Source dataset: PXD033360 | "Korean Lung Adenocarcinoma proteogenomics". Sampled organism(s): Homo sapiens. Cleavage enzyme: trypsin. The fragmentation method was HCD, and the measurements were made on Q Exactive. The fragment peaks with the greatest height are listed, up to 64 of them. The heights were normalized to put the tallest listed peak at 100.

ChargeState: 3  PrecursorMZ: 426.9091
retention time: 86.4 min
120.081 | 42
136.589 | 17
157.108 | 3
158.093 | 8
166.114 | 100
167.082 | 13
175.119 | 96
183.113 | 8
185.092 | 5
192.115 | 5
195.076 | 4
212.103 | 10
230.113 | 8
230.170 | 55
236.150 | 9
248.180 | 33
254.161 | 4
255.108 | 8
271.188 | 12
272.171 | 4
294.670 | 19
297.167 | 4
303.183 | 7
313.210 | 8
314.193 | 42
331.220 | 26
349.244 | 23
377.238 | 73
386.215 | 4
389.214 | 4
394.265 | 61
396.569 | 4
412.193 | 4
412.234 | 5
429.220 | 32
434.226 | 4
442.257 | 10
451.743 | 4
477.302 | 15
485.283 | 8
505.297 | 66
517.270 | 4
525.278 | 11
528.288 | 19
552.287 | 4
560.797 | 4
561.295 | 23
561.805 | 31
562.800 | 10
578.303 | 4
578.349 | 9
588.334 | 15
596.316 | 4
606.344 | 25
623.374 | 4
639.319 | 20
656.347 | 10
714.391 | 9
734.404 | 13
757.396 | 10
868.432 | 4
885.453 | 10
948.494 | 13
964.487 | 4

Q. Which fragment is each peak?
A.
- y1, 175.119
- y2, 331.220
- y2++, 166.114
- y7++, 451.743
- b1, 377.238
- b2, 505.297
- b3, 606.344
- b4, 734.404
- b6, 948.494
- y1-H2O, 157.108
- y1-NH3, 158.093
- y2-H2O, 313.210
- y2-NH3, 314.193
- y3-NH3, 429.220
- y4-NH3, 528.288
- y5-NH3, 656.347
- y6-NH3, 757.396
- y7-NH3, 885.453
- b3-H2O, 588.334
- a1, 349.244
- a2, 477.302
- a3, 578.349
- int(QT-H2O), 212.103
- int(QT), 230.113
- F immonium, 120.081
- tag ion, 230.170

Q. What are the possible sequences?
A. [+229.1629]-FQTQVDRR
Est. probability: 99%
Other contenders: none

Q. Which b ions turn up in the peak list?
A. b1, b2, b3, b4 and b6.

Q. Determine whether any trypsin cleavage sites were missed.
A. The missed-cleavage count is 1, with no cut after R7.